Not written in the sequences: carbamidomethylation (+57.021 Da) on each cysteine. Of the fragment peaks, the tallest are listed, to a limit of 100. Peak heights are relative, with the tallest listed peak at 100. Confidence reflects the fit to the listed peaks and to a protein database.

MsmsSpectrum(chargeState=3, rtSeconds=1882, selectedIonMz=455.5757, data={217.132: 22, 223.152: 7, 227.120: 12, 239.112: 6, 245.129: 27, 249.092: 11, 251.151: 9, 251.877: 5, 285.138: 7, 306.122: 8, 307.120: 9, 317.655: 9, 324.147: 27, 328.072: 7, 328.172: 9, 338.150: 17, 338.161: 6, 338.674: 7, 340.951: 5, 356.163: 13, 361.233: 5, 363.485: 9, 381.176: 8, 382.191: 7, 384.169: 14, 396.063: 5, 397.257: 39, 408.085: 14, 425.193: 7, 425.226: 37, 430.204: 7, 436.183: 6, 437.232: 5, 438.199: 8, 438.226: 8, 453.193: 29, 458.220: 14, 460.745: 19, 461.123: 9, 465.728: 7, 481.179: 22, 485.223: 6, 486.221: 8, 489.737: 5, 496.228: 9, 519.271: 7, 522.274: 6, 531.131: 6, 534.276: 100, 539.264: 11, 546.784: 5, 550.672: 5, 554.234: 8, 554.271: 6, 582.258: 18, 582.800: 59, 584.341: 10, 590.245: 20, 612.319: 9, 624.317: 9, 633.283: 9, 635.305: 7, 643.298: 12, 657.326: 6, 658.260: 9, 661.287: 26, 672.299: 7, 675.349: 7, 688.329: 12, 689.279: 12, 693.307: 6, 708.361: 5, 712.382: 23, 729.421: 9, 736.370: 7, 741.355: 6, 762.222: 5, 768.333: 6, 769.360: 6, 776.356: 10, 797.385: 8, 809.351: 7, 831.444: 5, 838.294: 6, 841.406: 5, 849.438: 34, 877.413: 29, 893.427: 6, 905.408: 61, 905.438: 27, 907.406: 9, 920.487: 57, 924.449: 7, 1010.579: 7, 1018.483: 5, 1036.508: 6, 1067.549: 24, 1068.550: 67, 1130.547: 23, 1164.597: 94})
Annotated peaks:
- 397.257: y3
- 712.382: y5
- 849.438: y6
- 425.226: y6 2+
- 920.487: y7
- 460.745: y7 2+
- 1067.549: y8
- 534.276: y8 2+
- 1164.597: y9
- 582.800: y9 2+
- 624.317: y10-H2O 2+
- 338.150: int AHE
- 437.232: int WHL
- 453.193: int HEW
- 590.245: int HEWH
Best hit: VTPFAHEWHLK
Est. probability: 99%
Matched intensity: 38% | Backbone bonds with an ion: 6 of 10 | Source protein: Acyl-CoA dehydrogenase (CCNA_03184, A0A0H3CAZ0) | Taxon: Caulobacter vibrioides

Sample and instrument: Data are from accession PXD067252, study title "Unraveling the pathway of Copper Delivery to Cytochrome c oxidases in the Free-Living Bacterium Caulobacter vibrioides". This sample is of Caulobacter vibrioides NA1000 origin. Experimental condition: strain: NA1000; material: whole cells. The peptides result from digestion with trypsin. MS/MS acquired on timsTOF Pro.